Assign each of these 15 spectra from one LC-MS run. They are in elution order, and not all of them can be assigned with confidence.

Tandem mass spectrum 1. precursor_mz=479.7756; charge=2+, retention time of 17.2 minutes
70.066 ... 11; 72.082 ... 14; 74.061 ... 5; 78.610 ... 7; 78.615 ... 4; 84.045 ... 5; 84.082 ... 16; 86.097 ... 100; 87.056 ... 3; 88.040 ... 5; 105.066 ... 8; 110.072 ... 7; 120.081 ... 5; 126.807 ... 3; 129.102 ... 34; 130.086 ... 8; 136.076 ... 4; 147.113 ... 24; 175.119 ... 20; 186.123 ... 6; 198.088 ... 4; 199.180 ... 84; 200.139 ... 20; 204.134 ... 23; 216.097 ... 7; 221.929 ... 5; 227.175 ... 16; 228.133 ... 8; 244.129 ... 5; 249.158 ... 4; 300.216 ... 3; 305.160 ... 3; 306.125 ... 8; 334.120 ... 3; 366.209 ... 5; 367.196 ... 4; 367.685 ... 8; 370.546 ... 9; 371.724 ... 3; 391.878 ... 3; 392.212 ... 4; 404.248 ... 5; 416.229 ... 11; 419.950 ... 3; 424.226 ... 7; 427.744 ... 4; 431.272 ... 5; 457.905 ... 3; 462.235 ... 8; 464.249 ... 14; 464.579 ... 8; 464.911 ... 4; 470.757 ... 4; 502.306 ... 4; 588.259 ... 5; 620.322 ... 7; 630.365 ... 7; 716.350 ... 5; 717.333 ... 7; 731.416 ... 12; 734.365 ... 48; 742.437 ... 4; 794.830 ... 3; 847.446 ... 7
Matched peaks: 86.10 imm. L/I, 200.14 a2, 175.12 y1, 84.08 imm. K-NH3, 731.42 y7, 228.13 b2, 630.37 y6, 84.05 imm. Q-NH3, 74.06 imm. T, 366.21 y7²⁺, 431.27 y4, 502.31 y5, 87.06 a1
Candidate peptides:
  NLTQAAGKR, probability 0.75
Probable second peptide in the scan: LINTDKEK, 2+, precursor 480.77. Ions: 147.11 y1, 227.18 b2, 404.25 y3, 620.32 y5, 734.37 y6, 847.45 y7

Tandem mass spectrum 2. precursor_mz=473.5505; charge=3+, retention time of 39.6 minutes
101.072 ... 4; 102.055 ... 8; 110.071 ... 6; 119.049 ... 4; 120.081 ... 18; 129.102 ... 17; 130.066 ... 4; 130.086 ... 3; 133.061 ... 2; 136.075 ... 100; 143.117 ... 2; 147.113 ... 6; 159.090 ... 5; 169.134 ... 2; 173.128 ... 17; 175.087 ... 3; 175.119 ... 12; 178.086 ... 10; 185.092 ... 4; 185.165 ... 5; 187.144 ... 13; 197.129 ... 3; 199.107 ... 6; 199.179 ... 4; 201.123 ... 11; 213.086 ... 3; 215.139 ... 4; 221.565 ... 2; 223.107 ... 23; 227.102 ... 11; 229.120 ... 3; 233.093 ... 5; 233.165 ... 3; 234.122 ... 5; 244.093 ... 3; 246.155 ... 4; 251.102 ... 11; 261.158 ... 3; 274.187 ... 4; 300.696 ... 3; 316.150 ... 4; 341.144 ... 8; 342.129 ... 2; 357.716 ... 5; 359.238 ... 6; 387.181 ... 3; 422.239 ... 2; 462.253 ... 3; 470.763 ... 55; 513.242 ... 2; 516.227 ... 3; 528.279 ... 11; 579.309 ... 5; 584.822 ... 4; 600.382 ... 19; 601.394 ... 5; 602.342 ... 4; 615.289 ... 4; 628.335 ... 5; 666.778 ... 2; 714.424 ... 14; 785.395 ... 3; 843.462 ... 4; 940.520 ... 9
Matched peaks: 120.08 imm. F, 129.10 y1-H2O, 102.06 imm. E, 147.11 y1, 110.07 imm. H, 234.12 a2, 233.09 y2-NH3, 615.29 y5, 101.07 imm. Q, 130.09 y1-NH3, 387.18 y3, 516.23 y4, 785.40 y7, 513.24 y9-NH3²⁺
Candidate peptides:
  NFDQEGLVEHCK, probability 0.90
Explained intensity: 16%
Protein match: E3 ubiquitin-protein ligase RNF114 (RNF114, Q9Y508)

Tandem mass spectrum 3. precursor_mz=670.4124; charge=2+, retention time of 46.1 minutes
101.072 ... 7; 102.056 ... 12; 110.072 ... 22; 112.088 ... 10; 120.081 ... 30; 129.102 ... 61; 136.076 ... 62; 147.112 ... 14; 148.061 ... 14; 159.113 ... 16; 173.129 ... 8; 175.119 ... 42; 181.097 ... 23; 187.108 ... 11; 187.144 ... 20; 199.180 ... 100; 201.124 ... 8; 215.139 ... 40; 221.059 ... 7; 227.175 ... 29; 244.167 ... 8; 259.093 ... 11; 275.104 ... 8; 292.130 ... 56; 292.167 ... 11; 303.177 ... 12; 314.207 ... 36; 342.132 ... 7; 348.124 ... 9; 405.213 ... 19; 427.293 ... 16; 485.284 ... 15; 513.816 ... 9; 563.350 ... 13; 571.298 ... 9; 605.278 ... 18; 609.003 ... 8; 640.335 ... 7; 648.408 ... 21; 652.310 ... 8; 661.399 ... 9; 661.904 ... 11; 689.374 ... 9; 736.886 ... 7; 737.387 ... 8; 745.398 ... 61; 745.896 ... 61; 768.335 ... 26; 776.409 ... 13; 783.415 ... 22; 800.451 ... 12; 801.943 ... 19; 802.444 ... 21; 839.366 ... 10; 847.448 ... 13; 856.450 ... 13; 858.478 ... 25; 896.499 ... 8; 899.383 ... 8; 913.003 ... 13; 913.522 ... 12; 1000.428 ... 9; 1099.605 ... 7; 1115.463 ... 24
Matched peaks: 175.12 y1, 215.14 b2, 314.21 b3, 783.42 y8-NH3, 187.14 a2, 427.29 b4, 563.35 y11²⁺, 800.45 y8, 661.90 precursor-NH3²⁺, 112.09 imm. R-NH3, 513.82 y10²⁺, 896.50 y9-NH3, 101.07 imm. Q
Candidate peptides:
  TLVLIGAQGVGRR, probability 0.90
Explained intensity: 19%

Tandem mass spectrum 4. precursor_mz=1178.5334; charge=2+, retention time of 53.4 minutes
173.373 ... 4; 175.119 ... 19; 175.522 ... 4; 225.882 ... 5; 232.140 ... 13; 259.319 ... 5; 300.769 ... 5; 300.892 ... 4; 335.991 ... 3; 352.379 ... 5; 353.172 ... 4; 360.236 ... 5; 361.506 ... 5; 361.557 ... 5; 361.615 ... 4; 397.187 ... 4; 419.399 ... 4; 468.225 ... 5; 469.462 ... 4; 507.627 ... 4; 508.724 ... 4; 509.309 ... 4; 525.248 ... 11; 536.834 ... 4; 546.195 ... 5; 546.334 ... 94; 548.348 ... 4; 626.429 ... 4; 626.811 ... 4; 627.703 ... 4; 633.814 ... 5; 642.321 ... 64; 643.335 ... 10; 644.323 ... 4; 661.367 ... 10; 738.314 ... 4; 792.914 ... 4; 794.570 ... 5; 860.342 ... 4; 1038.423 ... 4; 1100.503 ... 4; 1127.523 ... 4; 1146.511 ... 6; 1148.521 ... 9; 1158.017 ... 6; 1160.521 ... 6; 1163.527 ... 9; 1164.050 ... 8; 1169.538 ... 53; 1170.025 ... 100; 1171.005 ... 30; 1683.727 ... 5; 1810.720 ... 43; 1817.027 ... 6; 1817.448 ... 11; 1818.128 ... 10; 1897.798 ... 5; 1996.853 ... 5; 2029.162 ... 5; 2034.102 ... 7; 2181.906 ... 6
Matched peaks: no ion series assigned
Candidate peptides: unassigned

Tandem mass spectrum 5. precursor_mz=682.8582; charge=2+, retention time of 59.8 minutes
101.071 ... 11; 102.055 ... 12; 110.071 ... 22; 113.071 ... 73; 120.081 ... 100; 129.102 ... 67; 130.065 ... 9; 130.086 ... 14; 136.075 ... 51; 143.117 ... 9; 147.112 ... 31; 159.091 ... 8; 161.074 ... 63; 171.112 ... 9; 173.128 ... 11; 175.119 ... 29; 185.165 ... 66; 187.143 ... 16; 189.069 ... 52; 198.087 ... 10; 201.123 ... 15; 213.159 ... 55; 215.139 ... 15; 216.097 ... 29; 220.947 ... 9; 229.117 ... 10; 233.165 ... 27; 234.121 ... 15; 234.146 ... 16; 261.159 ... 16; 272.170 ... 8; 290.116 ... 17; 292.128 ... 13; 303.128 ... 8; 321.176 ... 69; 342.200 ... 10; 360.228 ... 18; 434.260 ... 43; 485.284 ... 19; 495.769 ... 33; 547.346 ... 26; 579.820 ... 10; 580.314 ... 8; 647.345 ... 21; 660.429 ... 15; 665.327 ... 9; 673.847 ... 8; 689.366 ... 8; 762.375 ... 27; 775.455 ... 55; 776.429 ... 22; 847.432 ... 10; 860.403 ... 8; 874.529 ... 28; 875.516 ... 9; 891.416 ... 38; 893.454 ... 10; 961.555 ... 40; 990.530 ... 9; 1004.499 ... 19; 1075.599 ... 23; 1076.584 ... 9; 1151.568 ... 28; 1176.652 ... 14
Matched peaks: no ion series assigned
Candidate peptides: unassigned

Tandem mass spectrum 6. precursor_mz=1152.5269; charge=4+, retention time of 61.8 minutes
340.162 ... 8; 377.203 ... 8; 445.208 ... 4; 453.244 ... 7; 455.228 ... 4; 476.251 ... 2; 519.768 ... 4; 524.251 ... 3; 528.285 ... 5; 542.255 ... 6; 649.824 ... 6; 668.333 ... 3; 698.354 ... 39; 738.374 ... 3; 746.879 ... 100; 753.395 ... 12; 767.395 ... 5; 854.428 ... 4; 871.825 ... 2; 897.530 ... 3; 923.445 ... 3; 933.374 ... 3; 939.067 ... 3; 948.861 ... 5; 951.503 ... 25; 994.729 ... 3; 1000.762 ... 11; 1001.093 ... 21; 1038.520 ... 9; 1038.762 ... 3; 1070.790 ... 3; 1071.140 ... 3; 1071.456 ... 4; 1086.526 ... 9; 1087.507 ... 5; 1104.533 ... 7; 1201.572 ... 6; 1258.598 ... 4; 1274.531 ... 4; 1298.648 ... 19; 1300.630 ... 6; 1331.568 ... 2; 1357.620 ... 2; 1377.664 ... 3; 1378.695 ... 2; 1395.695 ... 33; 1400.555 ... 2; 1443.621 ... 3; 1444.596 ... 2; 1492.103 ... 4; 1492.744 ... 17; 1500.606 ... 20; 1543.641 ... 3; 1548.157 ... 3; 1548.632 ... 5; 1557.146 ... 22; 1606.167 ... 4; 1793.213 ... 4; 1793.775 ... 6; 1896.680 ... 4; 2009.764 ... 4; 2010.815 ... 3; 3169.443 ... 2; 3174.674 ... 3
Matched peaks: no ion series assigned
Candidate peptides: no reliable match

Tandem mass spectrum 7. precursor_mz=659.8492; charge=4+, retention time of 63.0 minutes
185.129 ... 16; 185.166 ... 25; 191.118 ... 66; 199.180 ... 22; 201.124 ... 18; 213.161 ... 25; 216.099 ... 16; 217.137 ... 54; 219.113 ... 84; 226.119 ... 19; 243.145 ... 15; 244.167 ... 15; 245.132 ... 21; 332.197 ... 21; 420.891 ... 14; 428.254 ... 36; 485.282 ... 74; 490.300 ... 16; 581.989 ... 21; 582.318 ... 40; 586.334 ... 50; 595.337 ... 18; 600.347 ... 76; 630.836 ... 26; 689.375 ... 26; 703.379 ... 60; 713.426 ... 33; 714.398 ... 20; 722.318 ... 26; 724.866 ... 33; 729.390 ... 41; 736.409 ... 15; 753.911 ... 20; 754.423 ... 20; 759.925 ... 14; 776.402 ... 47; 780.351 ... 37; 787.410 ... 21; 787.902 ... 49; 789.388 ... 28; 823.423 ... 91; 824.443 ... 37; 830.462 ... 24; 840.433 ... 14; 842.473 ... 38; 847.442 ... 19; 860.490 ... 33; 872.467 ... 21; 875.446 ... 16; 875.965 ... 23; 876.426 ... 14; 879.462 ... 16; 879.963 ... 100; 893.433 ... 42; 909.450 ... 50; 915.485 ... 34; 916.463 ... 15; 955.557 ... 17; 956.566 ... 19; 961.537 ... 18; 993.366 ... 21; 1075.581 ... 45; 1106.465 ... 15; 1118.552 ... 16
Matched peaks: 219.11 b4²⁺, 703.38 y12²⁺, 586.33 y10-H2O²⁺, 893.43 b8, 780.35 b7, 872.47 y16²⁺, 581.99 y16³⁺, 595.34 y10²⁺, 1118.55 b11, 879.46 precursor³⁺, 759.93 y13²⁺
Candidate peptides:
  AVEHLDDLPGALSELSDLHAHKLR, probability 0.90
Explained intensity: 19%
Protein match: Hemoglobin subunit alpha (HBA, P01966)
Probable second peptide in the scan: FALACNASDKIIEPIQSR, 3+, precursor 659.34. Ions: 332.20 b3, 600.35 y5, 729.39 y6, 842.47 y7, 955.56 y8

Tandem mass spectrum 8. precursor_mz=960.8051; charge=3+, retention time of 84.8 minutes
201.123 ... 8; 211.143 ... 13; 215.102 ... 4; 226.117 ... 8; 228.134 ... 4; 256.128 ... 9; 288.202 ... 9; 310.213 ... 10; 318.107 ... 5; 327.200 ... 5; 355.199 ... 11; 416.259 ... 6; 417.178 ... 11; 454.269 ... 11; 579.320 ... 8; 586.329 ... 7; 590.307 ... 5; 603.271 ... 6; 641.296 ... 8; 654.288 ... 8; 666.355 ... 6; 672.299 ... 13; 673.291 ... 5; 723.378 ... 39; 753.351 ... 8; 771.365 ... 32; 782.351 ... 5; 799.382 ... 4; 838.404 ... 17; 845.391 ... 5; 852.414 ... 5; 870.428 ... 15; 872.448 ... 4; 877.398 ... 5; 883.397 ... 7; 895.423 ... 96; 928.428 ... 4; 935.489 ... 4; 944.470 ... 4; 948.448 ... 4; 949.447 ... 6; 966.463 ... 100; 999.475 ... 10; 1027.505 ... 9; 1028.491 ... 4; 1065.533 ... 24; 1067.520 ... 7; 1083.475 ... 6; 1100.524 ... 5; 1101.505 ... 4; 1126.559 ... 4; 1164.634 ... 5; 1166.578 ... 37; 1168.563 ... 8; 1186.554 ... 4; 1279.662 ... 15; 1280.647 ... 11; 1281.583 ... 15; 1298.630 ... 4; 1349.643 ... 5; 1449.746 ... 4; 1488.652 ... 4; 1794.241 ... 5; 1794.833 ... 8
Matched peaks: no ion series assigned
Candidate peptides: unassigned

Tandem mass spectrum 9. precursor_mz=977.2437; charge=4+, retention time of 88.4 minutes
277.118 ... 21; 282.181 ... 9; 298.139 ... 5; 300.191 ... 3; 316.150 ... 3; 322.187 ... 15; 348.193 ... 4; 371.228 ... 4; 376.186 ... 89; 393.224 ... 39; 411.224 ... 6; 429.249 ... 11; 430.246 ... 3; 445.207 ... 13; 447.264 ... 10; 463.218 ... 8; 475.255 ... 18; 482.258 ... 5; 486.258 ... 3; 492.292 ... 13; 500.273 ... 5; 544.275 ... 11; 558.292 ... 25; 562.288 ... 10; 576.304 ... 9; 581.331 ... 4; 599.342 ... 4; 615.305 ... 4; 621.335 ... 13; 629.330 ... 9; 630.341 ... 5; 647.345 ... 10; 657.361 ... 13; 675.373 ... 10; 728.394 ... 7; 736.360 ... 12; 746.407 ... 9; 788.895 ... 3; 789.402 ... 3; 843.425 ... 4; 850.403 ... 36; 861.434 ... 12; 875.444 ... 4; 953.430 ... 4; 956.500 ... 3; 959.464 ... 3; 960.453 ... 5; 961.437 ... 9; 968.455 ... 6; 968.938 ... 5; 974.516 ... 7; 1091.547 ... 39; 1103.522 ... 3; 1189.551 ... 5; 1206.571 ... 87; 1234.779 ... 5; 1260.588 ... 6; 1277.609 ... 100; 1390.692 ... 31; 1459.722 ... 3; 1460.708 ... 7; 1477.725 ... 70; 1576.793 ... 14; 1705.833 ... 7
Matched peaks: no ion series assigned
Candidate peptides: unassigned
Several fragments fit a peptide of similar m/z: VFEVSLADLQNDEVAFR, 2+, precursor 976.49. Ions: 322.19 y2, 376.19 b3, 393.22 y3, 475.26 b4, 492.29 y4, 562.29 b5, 621.34 y5, 675.37 b6, 736.36 y6, 746.41 b7, 850.40 y7, 861.43 b8, 974.52 b9, 1091.55 y9, 1206.57 y10, 1277.61 y11, 1390.69 y12, 1477.73 y13, 1576.79 y14, 1705.83 y15

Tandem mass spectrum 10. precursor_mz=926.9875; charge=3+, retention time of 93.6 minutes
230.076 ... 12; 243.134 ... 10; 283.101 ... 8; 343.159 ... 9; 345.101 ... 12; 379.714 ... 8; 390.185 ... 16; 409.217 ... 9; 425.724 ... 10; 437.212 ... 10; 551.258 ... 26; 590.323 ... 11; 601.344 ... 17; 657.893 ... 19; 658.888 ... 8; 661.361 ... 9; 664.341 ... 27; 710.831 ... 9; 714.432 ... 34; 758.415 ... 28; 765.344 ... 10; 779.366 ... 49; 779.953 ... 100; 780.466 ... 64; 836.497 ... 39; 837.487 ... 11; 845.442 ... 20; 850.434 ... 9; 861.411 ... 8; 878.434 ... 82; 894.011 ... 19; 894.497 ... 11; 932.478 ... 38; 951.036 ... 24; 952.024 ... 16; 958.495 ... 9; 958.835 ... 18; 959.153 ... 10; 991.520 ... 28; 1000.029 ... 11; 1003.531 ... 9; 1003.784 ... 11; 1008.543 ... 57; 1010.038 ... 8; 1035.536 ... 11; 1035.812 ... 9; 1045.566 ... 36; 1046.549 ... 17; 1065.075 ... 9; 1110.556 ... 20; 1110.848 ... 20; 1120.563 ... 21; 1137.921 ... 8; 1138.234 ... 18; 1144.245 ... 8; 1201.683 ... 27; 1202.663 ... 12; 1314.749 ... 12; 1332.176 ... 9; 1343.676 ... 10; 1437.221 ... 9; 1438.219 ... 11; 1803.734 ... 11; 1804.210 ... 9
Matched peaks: no ion series assigned
Candidate peptides: no peptide assigned

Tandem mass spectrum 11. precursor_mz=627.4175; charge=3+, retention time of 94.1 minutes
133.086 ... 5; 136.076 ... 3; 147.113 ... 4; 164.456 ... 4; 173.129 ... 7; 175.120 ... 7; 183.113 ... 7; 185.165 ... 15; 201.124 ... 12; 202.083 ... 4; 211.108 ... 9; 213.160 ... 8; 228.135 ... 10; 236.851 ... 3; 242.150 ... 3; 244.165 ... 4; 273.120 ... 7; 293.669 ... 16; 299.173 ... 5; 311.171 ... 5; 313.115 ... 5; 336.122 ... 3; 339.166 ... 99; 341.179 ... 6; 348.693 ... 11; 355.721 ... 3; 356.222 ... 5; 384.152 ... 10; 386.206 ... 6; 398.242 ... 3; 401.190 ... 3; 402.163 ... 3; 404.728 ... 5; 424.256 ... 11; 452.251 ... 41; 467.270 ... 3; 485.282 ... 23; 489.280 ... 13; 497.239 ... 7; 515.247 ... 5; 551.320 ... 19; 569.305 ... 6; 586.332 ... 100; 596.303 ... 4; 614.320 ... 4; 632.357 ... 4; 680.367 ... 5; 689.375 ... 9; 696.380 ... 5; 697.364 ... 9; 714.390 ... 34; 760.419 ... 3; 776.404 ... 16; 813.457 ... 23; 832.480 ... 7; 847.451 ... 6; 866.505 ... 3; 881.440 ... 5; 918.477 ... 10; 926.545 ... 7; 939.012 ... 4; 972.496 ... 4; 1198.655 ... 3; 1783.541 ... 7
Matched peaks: no ion series assigned
Candidate peptides: unassigned

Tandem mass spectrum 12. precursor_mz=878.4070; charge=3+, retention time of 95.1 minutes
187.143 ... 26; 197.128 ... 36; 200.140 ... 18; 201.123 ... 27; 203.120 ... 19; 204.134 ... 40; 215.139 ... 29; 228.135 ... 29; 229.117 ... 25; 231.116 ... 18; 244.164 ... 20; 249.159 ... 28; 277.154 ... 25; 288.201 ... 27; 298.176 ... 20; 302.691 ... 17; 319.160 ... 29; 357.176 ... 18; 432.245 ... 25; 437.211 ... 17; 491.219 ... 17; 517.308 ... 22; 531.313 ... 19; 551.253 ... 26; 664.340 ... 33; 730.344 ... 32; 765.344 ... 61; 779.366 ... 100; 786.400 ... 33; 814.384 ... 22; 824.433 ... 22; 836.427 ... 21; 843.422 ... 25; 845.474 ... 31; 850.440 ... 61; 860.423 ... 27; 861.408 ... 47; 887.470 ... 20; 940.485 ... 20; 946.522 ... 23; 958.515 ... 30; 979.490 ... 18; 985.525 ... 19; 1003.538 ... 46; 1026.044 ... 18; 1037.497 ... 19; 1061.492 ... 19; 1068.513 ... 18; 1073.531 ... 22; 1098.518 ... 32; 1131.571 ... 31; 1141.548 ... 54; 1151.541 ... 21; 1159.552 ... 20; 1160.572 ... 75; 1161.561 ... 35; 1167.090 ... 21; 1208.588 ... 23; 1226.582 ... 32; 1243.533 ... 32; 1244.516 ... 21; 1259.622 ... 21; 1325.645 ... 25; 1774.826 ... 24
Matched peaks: 1160.57 y11, 204.13 y2, 1243.53 b10, 958.52 y9, 319.16 y3, 249.16 a2, 432.25 y4, 277.15 b2, 1073.53 y10, 887.47 y8, 531.31 y5
Candidate peptides:
  IYFADQDQFDMVSDADLQVLDGK, probability 0.90
Explained intensity: 19%
Protein match: Homologous-pairing protein 2 homolog (PSMC3IP, Q9P2W1)

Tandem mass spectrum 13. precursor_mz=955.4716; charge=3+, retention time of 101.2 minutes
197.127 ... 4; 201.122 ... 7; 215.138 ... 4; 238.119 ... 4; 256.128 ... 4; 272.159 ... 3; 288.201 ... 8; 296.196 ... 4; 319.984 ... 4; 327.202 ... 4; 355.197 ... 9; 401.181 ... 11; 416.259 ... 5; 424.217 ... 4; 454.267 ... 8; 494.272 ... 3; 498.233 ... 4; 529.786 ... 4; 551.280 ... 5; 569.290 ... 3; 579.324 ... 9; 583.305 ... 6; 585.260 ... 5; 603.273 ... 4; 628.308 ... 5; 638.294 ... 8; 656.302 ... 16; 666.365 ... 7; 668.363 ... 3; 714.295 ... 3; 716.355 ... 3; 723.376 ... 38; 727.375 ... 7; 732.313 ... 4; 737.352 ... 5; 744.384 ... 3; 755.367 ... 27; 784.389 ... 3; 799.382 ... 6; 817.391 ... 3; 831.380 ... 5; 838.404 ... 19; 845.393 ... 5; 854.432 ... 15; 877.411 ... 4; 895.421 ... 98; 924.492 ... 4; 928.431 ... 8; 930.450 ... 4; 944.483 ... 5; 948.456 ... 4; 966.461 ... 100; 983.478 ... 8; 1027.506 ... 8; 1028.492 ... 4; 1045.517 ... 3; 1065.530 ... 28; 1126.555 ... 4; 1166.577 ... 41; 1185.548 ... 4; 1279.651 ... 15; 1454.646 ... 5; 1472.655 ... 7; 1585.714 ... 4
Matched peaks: no ion series assigned
Candidate peptides: no confident match

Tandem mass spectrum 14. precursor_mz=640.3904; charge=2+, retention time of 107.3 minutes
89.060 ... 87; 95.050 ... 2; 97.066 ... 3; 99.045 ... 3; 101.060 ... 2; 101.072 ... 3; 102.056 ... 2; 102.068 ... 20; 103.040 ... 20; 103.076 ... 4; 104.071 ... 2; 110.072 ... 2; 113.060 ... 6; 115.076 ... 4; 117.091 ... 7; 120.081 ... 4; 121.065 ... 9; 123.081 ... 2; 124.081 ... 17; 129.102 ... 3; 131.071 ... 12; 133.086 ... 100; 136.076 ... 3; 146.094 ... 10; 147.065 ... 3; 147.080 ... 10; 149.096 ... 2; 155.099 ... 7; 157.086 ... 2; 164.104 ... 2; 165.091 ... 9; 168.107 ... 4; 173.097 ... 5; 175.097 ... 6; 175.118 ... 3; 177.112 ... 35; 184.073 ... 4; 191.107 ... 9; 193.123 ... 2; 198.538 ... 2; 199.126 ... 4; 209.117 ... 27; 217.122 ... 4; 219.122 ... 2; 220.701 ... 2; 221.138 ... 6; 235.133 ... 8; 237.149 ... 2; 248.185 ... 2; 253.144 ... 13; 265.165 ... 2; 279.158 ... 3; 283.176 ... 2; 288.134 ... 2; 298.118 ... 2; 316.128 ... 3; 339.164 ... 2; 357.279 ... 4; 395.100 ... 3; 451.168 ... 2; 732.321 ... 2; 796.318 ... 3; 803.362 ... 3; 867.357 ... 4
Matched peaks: no ion series assigned
Candidate peptides: no reliable match

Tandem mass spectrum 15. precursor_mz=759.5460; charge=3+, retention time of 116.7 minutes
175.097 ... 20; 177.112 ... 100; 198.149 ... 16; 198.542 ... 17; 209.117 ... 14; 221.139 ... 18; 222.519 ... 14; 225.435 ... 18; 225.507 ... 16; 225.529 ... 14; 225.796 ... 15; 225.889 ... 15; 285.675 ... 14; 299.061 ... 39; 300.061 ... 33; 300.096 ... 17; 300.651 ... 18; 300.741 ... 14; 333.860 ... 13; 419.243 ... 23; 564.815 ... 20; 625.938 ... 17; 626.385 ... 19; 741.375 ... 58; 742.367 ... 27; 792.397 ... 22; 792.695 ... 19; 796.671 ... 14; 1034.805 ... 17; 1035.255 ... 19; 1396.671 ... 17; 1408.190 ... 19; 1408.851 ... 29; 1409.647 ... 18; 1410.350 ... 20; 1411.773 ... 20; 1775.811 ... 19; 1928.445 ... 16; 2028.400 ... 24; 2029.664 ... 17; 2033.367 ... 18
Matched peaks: no ion series assigned
Candidate peptides: none found

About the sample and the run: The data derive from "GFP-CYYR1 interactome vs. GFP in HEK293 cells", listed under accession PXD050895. organism=Homo sapiens. The study asks which proteins interact with the previously uncharacterised protein CYYR1. HEK293 cells were transfected with GFP-CYYR1 or GFP alone, and lysates were purified on GFP-Trap resin and compared by label-free quantitative proteomics, with five biological replicates per condition. The protease here was trypsin. MS2 spectra: HCD, acquired on Q Exactive HF-X.